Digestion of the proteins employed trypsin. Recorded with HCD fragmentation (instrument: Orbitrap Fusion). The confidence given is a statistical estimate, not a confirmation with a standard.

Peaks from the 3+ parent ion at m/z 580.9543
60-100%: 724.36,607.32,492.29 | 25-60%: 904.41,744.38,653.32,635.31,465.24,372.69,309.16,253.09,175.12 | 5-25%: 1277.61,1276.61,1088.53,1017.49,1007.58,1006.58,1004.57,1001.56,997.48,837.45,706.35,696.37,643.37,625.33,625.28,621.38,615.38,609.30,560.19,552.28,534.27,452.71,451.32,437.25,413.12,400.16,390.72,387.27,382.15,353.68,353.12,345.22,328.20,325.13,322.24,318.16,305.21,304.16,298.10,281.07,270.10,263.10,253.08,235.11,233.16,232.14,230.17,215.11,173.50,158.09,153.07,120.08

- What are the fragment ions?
  120.08 imm(F) | 158.09 y1-NH3+ | 175.12 y1+ | 215.11 y2-NH3+ | 232.14 y2+ | 235.11 int DF-CO | 253.09 int HD | 263.10 int DF | 270.10 int C[Carbamidomethyl]H-CO | 298.10 int C[Carbamidomethyl]H | 304.16 y5++ | 305.21 intact tag | 328.20 y3-NH3+ | 345.22 y3+ | 372.69 y6++ | 400.16 int HDF | 413.12 int C[Carbamidomethyl]HD | 437.25 a1+ | 452.71 y7++ | 465.24 b1+ | 492.29 y4+ | 534.27 b2-H2O+ | 552.28 b2+ | 560.19 int C[Carbamidomethyl]HDF | 607.32 y5+ | 625.28 b8++ | 625.33 a3+ | 635.31 b3-H2O+ | 653.32 b3+ | 696.37 a4+ | 706.35 b4-H2O+ | 724.36 b4+ | 744.38 y6+ | 837.45 b5+ | 904.41 y7+ | 997.48 b6+ | 1017.49 y8+ | 1088.53 y9+ | 1276.61 y11+ | 1277.61 y11+ iso1

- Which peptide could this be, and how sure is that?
  [TMTpro]-C[Carbamidomethyl]STALC[Carbamidomethyl]HDFLGR (prob. 99%)

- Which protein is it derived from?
  BTB/POZ domain-containing protein 8 (Btbd8, D4A0X3), residues 1246 to 1257 (other genes whose proteins hold it: 1).